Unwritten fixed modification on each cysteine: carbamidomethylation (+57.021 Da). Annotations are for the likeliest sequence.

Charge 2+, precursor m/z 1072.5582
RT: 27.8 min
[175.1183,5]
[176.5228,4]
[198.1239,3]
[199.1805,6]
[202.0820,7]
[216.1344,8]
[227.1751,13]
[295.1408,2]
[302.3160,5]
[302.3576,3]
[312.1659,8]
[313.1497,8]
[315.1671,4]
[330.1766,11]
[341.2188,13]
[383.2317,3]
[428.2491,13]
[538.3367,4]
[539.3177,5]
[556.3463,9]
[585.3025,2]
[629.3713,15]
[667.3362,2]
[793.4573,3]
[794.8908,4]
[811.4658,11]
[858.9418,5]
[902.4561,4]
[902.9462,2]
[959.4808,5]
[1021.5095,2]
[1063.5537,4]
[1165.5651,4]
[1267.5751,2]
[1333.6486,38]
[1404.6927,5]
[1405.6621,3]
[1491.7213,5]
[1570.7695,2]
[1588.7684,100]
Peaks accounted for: [(175.1183, "y1"), (198.1239, "internal-SK-18"), (199.1805, "a2"), (202.0820, "internal-NS"), (216.1344, "internal-SK"), (227.1751, "b2"), (312.1659, "internal-NSK-18"), (313.1497, "internal-PAGS"), (315.1671, "internal-LNS"), (330.1766, "internal-NSK"), (341.2188, "b3"), (428.2491, "b4"), (538.3367, "b5-18"), (539.3177, "b5-17"), (556.3463, "b5"), (629.3713, "y6"), (667.3362, "y13^2"), (793.4573, "b8-18"), (794.8908, "y16^2"), (811.4658, "b8"), (858.9418, "y17^2"), (902.4561, "y18^2"), (959.4808, "y19^2"), (1021.5095, "y9"), (1063.5537, "p-18^2"), (1165.5651, "y11"), (1333.6486, "y13"), (1404.6927, "y14"), (1491.7213, "y15"), (1570.7695, "y16-18"), (1588.7684, "y16")]
Proposed peptide: ILNSKPSAPAGSNYDAANVVR [99%]
Mods: none
Calculated mass: 2143.1022 Da
Precursor error: -0.2 ppm
Cleavages seen: 11 of 20
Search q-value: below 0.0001
Neutral mass: 2143.102 Da
Residues whose order the peaks leave open: P9-A10, G11-S12, N13-D15, A16-V20

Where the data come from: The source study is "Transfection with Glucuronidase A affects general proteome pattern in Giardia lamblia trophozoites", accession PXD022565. Origin (species): Giardia duodenalis assemblage B. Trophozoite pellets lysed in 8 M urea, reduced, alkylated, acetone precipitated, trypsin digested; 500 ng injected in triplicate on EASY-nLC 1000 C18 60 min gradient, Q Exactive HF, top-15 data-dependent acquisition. The sample: strain: WBC6; material: trophozoites; genotype: wild type (untransfected); medium: modified TYI-S-33. Proteolysis: trypsin. Instrument: Q Exactive HF (fragmentation by HCD).